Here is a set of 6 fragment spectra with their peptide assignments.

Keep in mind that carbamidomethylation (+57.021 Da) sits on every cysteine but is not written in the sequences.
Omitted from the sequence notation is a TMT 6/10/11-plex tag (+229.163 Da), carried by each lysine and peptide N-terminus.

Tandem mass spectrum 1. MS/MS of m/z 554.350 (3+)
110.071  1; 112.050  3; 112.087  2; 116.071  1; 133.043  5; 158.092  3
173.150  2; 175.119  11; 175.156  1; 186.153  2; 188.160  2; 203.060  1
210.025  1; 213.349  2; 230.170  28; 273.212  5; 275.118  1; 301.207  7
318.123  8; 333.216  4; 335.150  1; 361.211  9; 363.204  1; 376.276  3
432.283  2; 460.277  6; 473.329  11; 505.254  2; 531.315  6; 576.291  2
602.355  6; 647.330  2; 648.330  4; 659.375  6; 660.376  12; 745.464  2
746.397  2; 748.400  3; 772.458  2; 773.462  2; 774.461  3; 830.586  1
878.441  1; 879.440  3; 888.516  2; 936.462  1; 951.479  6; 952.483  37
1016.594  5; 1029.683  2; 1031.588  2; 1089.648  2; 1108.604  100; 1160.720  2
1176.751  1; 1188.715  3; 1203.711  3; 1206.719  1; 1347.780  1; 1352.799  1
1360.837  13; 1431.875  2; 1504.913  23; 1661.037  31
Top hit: APSFAQKPK (very likely)
Mods: only the fixed ones; Elemental formula: C69[13C]12H132N15[15N]3O18; Monoisotopic mass: 1660.0281 Da; Share of listed intensity explained: 26%; Observed mass: 1660.028 Da
Explained peaks: 376.276 [y1 +K], 473.329 [y2 +P], 830.586 [y3 +K], 1029.683 [y5 +AQ], 1176.751 [y6 +F], 1360.837 [y8 +PS], 301.207 [b1 +A], 1188.715 [b7], 273.212 [a1], 1160.720 [a7], 1661.037 [precursor], 230.170 [tag ion]

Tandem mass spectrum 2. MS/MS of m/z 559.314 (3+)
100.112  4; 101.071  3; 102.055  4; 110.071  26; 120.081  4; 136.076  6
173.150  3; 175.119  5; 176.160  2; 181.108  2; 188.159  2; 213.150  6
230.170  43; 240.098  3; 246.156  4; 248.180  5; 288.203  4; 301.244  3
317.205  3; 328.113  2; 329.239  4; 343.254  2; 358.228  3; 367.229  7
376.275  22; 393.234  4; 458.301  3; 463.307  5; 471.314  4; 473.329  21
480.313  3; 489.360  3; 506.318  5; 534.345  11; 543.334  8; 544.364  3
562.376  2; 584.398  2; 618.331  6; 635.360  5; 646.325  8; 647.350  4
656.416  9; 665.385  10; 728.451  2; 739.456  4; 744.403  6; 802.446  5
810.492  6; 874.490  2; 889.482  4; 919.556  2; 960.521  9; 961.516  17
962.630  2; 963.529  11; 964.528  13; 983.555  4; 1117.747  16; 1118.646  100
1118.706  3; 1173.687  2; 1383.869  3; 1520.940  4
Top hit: VVDLM[Oxidation]AHMASK (near certain)
Mods: oxidation on M5; Elemental formula: C67[13C]8H128N16[15N]2O20S2; Monoisotopic mass: 1674.9203 Da; Share of listed intensity explained: 31%; Observed mass: 1674.920 Da
Explained peaks: 376.275 [y1 +K], 463.307 [y2 +S], 534.345 [y3 +A], 665.385 [y4 +M], 802.446 [y5 +H], 329.239 [b1 +V], 543.334 [b3 +VD], 656.416 [b4 +L], 874.490 [b6 +M[Oxidation]A], 739.456 [b5-CH4SO], 810.492 [b6-CH4SO], 301.244 [a1], 110.071 [immonium H], 230.170 [tag ion]

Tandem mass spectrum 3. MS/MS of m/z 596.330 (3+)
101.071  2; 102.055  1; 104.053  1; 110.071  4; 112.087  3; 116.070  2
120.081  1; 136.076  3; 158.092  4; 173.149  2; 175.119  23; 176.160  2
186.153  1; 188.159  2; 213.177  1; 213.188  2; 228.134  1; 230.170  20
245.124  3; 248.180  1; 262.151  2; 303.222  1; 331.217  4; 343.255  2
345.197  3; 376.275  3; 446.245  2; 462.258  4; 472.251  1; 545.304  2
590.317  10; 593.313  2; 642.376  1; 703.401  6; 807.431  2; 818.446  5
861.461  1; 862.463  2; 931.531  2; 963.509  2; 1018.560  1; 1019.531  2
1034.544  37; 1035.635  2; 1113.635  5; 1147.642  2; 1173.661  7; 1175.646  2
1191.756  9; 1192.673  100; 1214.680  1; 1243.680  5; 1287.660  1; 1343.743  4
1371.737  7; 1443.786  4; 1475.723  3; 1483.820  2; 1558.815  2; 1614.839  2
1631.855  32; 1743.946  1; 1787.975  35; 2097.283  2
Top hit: DTFYKEQLER (very likely)
Mods: only the fixed ones; Elemental formula: C75[13C]8H129N17[15N]2O24; Monoisotopic mass: 1785.9667 Da; Share of listed intensity explained: 18%; Observed mass: 1785.968 Da
Explained peaks: 175.119 [y1 +R], 545.304 [y4 +QLE], 345.197 [b1 +D], 446.245 [b2 +T], 593.313 [b3 +F], 1113.635 [b5 +YK], 1483.820 [b8 +EQL], 158.092 [y1-NH3], 101.071 [immonium Q], 102.055 [immonium E], 112.087 [immonium R-NH3], 120.081 [immonium F], 136.076 [immonium Y], 230.170 [tag ion]

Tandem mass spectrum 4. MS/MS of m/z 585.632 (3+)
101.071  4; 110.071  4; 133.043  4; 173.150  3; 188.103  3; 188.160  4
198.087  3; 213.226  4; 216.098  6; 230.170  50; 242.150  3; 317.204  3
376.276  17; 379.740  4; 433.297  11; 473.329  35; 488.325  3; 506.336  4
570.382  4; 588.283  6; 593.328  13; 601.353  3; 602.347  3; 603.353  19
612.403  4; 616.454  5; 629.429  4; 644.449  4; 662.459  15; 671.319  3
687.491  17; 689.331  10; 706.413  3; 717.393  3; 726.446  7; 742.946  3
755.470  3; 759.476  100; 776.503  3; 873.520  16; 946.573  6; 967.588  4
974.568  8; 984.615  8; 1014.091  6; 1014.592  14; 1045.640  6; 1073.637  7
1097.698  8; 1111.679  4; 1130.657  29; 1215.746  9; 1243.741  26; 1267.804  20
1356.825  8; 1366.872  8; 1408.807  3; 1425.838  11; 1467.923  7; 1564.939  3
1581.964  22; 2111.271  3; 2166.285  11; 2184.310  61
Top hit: ADGDTLSCICGK (very likely)
Mods: only the fixed ones; Elemental formula: C66[13C]8H125N17[15N]2O25S2; Monoisotopic mass: 1753.8745 Da; Share of listed intensity explained: 16%; Observed mass: 1753.874 Da
Explained peaks: 376.276 [y1 +K], 433.297 [y2 +G], 593.328 [y3 +C], 706.413 [y4 +I], 588.283 [b4], 689.331 [b5 +T], 671.319 [b5-H2O], 133.043 [immonium C(cam)], 230.170 [tag ion]

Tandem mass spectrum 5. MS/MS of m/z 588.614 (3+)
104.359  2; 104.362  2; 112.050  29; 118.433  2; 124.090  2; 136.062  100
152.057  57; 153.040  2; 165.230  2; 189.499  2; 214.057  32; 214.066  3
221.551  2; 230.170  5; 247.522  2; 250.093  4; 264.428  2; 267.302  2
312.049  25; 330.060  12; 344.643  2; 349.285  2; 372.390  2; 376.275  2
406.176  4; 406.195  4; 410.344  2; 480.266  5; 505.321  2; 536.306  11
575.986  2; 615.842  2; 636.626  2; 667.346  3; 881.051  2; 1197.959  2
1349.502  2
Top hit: SYNNQCTMCK (very likely)
Mods: only the fixed ones; Elemental formula: C66[13C]8H120N18[15N]2O23S3; Monoisotopic mass: 1762.8206 Da; Share of listed intensity explained: 8%; Observed mass: 1762.820 Da
Explained peaks: 376.275 [y1 +K], 536.306 [y2 +C], 667.346 [y3 +M], 480.266 [b2 +SY], 230.170 [tag ion]

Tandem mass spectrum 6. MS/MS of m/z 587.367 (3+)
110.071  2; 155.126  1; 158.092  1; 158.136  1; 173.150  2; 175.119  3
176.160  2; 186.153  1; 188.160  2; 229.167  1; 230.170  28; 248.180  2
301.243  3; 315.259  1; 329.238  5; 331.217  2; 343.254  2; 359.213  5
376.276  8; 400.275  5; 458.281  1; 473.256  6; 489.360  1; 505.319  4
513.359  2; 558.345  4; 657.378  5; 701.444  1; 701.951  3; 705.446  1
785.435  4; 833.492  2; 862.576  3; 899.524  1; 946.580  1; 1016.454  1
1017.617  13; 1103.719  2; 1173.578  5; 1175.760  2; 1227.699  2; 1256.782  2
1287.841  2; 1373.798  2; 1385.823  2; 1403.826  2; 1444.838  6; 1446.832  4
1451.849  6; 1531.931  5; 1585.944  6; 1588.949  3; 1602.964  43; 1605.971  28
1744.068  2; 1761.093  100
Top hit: ENIAQLKEK (very likely)
Mods: only the fixed ones; Elemental formula: C70[13C]12H141N16[15N]3O22; Monoisotopic mass: 1759.0812 Da; Share of listed intensity explained: 21%; Observed mass: 1759.079 Da
Explained peaks: 376.276 [y1 +K], 505.319 [y2 +E], 862.576 [y3 +K], 1103.719 [y5 +QL], 1287.841 [y7 +IA], 701.444 [y8++ +N], 359.213 [b1 +E], 473.256 [b2 +N], 657.378 [b4 +IA], 785.435 [b5 +Q], 331.217 [a1], 558.345 [a3], 230.170 [tag ion]

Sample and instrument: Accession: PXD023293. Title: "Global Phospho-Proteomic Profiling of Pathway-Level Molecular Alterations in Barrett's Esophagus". The material is from Homo sapiens. Digestion enzyme: trypsin. Instrument of acquisition: Q Exactive HF-X. Fragments with a clear isotope pattern were recalculated as singly charged ions.